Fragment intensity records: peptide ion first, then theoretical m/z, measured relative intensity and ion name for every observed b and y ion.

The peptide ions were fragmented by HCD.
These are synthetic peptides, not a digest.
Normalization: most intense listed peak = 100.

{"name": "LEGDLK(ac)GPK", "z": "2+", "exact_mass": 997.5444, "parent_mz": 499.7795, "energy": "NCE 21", "ions": [
  {"mz": 243.134, "y": 52, "annotation": "b2"},
  {"mz": 300.155, "y": 2, "annotation": "b3"},
  {"mz": 301.187, "y": 7, "annotation": "y3"},
  {"mz": 378.716, "y": 2, "annotation": "y7++"},
  {"mz": 415.182, "y": 3, "annotation": "b4"},
  {"mz": 443.237, "y": 5, "annotation": "y8++"},
  {"mz": 471.293, "y": 4, "annotation": "y4"},
  {"mz": 584.377, "y": 5, "annotation": "y5"},
  {"mz": 698.372, "y": 2, "annotation": "b6"},
  {"mz": 699.404, "y": 4, "annotation": "y6"},
  {"mz": 756.425, "y": 100, "annotation": "y7"},
  {"mz": 885.468, "y": 22, "annotation": "y8"}
]}

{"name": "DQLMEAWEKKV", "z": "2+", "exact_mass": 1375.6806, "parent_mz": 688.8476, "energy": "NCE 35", "ions": [
  {"mz": 244.093, "y": 100, "annotation": "b2"},
  {"mz": 246.181, "y": 16, "annotation": "y2"},
  {"mz": 357.177, "y": 28, "annotation": "b3"},
  {"mz": 374.276, "y": 19, "annotation": "y3"},
  {"mz": 488.217, "y": 2, "annotation": "b4"},
  {"mz": 503.319, "y": 7, "annotation": "y4"},
  {"mz": 510.763, "y": 2, "annotation": "y8++"},
  {"mz": 567.305, "y": 2, "annotation": "y9++"},
  {"mz": 617.260, "y": 1, "annotation": "b5"},
  {"mz": 689.398, "y": 8, "annotation": "y5"},
  {"mz": 760.435, "y": 7, "annotation": "y6"},
  {"mz": 889.478, "y": 11, "annotation": "y7"},
  {"mz": 1020.518, "y": 16, "annotation": "y8"},
  {"mz": 1133.602, "y": 10, "annotation": "y9"}
]}

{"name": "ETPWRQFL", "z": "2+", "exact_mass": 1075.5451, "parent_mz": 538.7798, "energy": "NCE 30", "ions": [
  {"mz": 132.102, "y": 5, "annotation": "y1"},
  {"mz": 231.098, "y": 9, "annotation": "b2"},
  {"mz": 279.170, "y": 4, "annotation": "y2"},
  {"mz": 423.735, "y": 100, "annotation": "y6++"},
  {"mz": 474.259, "y": 2, "annotation": "y7++"},
  {"mz": 563.330, "y": 10, "annotation": "y4"},
  {"mz": 749.409, "y": 11, "annotation": "y5"},
  {"mz": 798.389, "y": 1, "annotation": "b6"},
  {"mz": 846.462, "y": 50, "annotation": "y6"}
]}

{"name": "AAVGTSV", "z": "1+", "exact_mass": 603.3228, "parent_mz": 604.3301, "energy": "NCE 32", "ions": [
  {"mz": 143.081, "y": 30, "annotation": "b2"},
  {"mz": 205.118, "y": 100, "annotation": "y2"},
  {"mz": 242.150, "y": 34, "annotation": "b3"},
  {"mz": 299.171, "y": 66, "annotation": "b4"},
  {"mz": 306.166, "y": 23, "annotation": "y3"},
  {"mz": 363.187, "y": 21, "annotation": "y4"},
  {"mz": 400.219, "y": 35, "annotation": "b5"},
  {"mz": 462.256, "y": 43, "annotation": "y5"}
]}

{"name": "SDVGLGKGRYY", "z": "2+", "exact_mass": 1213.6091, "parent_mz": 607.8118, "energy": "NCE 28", "ions": [
  {"mz": 182.081, "y": 1, "annotation": "y1"},
  {"mz": 203.066, "y": 11, "annotation": "b2"},
  {"mz": 302.135, "y": 7, "annotation": "b3"},
  {"mz": 345.145, "y": 3, "annotation": "y2"},
  {"mz": 359.156, "y": 25, "annotation": "b4"},
  {"mz": 372.195, "y": 4, "annotation": "y6++"},
  {"mz": 428.737, "y": 9, "annotation": "y7++"},
  {"mz": 435.743, "y": 6, "annotation": "b9++"},
  {"mz": 457.248, "y": 42, "annotation": "y8++"},
  {"mz": 472.240, "y": 8, "annotation": "b5"},
  {"mz": 506.782, "y": 100, "annotation": "y9++"},
  {"mz": 517.275, "y": 9, "annotation": "b10++"},
  {"mz": 529.262, "y": 3, "annotation": "b6"},
  {"mz": 558.267, "y": 26, "annotation": "y4"},
  {"mz": 564.296, "y": 8, "annotation": "y10++"},
  {"mz": 657.357, "y": 1, "annotation": "b7"},
  {"mz": 686.362, "y": 12, "annotation": "y5"},
  {"mz": 743.383, "y": 75, "annotation": "y6"},
  {"mz": 856.468, "y": 14, "annotation": "y7"},
  {"mz": 870.479, "y": 2, "annotation": "b9"},
  {"mz": 913.489, "y": 44, "annotation": "y8"},
  {"mz": 1012.557, "y": 5, "annotation": "y9"}
]}

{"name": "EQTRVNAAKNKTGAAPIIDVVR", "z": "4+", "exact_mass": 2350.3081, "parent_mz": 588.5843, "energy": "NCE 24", "ions": [
  {"mz": 175.119, "y": 5, "annotation": "y1"},
  {"mz": 301.187, "y": 5, "annotation": "y5++"},
  {"mz": 373.256, "y": 11, "annotation": "y3"},
  {"mz": 406.255, "y": 62, "annotation": "y7++"},
  {"mz": 441.774, "y": 5, "annotation": "y8++"},
  {"mz": 488.283, "y": 35, "annotation": "y4"},
  {"mz": 514.278, "y": 8, "annotation": "b15+++"},
  {"mz": 546.629, "y": 19, "annotation": "b16+++"},
  {"mz": 584.323, "y": 100, "annotation": "b17+++"},
  {"mz": 601.367, "y": 59, "annotation": "y5"},
  {"mz": 622.018, "y": 3, "annotation": "b18+++"},
  {"mz": 660.360, "y": 8, "annotation": "b19+++"},
  {"mz": 671.365, "y": 5, "annotation": "b12++"},
  {"mz": 677.396, "y": 3, "annotation": "y13++"},
  {"mz": 698.743, "y": 5, "annotation": "y20+++"},
  {"mz": 714.451, "y": 14, "annotation": "y6"},
  {"mz": 735.395, "y": 5, "annotation": "b14++"},
  {"mz": 770.913, "y": 59, "annotation": "b15++"},
  {"mz": 811.504, "y": 24, "annotation": "y7"},
  {"mz": 870.443, "y": 3, "annotation": "b8"},
  {"mz": 875.982, "y": 16, "annotation": "b17++"}
]}

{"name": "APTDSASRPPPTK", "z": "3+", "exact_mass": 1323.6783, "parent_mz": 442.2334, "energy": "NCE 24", "ions": [
  {"mz": 147.113, "y": 4, "annotation": "y1"},
  {"mz": 169.097, "y": 10, "annotation": "b2"},
  {"mz": 470.764, "y": 14, "annotation": "y9++"},
  {"mz": 528.278, "y": 20, "annotation": "y10++"},
  {"mz": 539.319, "y": 6, "annotation": "y5"},
  {"mz": 578.801, "y": 100, "annotation": "y11++"},
  {"mz": 589.794, "y": 2, "annotation": "b12++"},
  {"mz": 627.328, "y": 38, "annotation": "y12++"}
]}

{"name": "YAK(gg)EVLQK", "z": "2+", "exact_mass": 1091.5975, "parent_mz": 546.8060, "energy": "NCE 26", "ions": [
  {"mz": 147.113, "y": 67, "annotation": "y1"},
  {"mz": 235.108, "y": 48, "annotation": "b2"},
  {"mz": 275.171, "y": 31, "annotation": "y2"},
  {"mz": 388.255, "y": 35, "annotation": "y3"},
  {"mz": 429.756, "y": 79, "annotation": "y6++"},
  {"mz": 465.274, "y": 63, "annotation": "y7++"},
  {"mz": 477.246, "y": 62, "annotation": "b3"},
  {"mz": 487.324, "y": 23, "annotation": "y4"},
  {"mz": 606.288, "y": 16, "annotation": "b4"},
  {"mz": 616.366, "y": 71, "annotation": "y5"},
  {"mz": 705.357, "y": 25, "annotation": "b5"},
  {"mz": 858.504, "y": 100, "annotation": "y6"},
  {"mz": 929.541, "y": 46, "annotation": "y7"},
  {"mz": 946.499, "y": 41, "annotation": "b7"}
]}